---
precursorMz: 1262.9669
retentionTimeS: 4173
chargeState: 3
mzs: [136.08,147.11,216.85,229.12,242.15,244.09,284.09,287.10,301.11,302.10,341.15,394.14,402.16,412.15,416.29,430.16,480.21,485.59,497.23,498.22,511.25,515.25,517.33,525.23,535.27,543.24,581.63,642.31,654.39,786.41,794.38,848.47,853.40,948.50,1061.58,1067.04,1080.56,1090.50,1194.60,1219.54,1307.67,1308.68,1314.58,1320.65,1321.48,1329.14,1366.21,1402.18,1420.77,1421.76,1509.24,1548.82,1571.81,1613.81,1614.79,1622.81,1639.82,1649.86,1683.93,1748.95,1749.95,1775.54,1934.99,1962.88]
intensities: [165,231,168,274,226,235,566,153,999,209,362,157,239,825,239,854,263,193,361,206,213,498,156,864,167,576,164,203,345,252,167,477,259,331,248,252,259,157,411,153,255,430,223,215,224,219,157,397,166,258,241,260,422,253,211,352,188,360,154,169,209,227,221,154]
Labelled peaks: y1+ at 147.11; y4+ at 416.29; y5+ at 517.33; y6+ at 654.39; y8+ at 848.47; y10+ at 1080.56; y11+ at 1194.60; y12+ at 1307.67; y13+ at 1420.77; y14+ at 1548.82; y15+ at 1649.86; y16+ at 1748.95; y18+ at 1934.99; y24++ at 1320.65; y25++ at 1402.18; y27++ at 1509.24; y30++ at 1622.81; b3+ at 302.10; b4+ at 430.16; b5+ at 543.24; b6+ at 642.31; y20-NH3++ at 1067.04; y30-H2O++ at 1613.81; b3-H2O+ at 284.09; b4-H2O+ at 412.15; b5-H2O+ at 525.23; b9-H2O+ at 853.40; a4+ at 402.16; a5+ at 515.25; internal N[+0.9840]L at 229.12; internal QI at 242.15; internal DQ at 244.09; internal GDQ at 301.11; imm(Y) at 136.08; y16+ isotope at 1749.95
Sequence: EGDQIVGATIYFDN[+0.9840]LQSGEVTQLLNTMGHHTVGLK
Probability correct: 0.55
Could also be: EGDQIVGATIYFDNLQ[+0.9840]SGEVTQLLNTMGHHTVGLK, probability 0.30
Protein: Neuroblast differentiation-associated protein AHNAK (AHNAK, Q09666)
Taxon: Homo sapiens

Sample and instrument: Sample: Homo sapiens. Conditions of this sample: clinical group: histologically normal; time: fetal; material: testis; extract: basic reversed-phase peptide fractionation; method: basic reversed-phase fractionation, LTQ Orbitrap Elite; fraction: 01. Peptides were produced with trypsin as the protease. Ion dissociation was performed by HCD.